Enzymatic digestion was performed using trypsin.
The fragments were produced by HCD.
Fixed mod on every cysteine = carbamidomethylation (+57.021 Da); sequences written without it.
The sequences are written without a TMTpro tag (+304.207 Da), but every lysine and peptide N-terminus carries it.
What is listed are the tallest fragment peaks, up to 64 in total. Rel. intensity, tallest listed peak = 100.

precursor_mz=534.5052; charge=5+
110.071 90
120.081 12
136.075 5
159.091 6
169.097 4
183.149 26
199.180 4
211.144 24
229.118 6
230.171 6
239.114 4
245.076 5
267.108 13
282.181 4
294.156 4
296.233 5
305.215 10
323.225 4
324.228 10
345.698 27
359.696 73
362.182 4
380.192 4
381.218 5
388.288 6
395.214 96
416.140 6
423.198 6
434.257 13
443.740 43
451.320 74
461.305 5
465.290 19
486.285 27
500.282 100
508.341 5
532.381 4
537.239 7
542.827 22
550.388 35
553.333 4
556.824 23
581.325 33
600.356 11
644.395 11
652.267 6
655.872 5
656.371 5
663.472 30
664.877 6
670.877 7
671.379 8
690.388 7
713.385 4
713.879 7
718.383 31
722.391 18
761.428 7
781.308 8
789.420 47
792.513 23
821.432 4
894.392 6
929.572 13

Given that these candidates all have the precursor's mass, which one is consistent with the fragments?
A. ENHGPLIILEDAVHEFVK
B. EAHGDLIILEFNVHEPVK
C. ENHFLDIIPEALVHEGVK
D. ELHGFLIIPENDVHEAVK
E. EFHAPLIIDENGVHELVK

Answer: E
A count of matched b and y ions gives 3 for A, 4 for B, 3 for C, 3 for D and 19 for E.

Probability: 99%
Peak assignments: 110.071 [imm. H]; 120.081 [imm. F]; 169.097 [int. AP]; 183.149 [int. PL-CO]; 211.144 [int. PL]; 229.118 [int. ID]; 239.114 [int. HE-CO]; 245.076 [int. DE]; 267.108 [int. HE]; 282.181 [int. APL]; 294.156 [int. GVH]; 305.215 [whole tag]; 324.228 [int. PLI]; 359.696 [b3^2+]; 362.182 [int. HEL-H2O]; 380.192 [int. HEL]; 395.214 [b4^2+]; 416.140 [int. DENG]; 423.198 [int. GVHE]; 434.257 [b1]; 443.740 [b5^2+]; 451.320 [y1]; 465.290 [y5^2+]; 500.282 [b6^2+]; 532.381 [y2-H2O]; 550.388 [y2]; 553.333 [a2]; 556.824 [b7^2+]; 581.325 [b2]; 600.356 [y8^2+]; 655.872 [y9-H2O^2+]; 656.371 [y9-H2O^2+ iso1]; 663.472 [y3]; 664.877 [y9^2+]; 670.877 [b9^2+]; 671.379 [b9^2+ iso1]; 690.388 [a3]; 713.385 [y10-H2O^2+]; 713.879 [y10-NH3^2+]; 718.383 [b3]; 722.391 [y10^2+]; 761.428 [a4]; 789.420 [b4]; 792.513 [y4]; 929.572 [y5]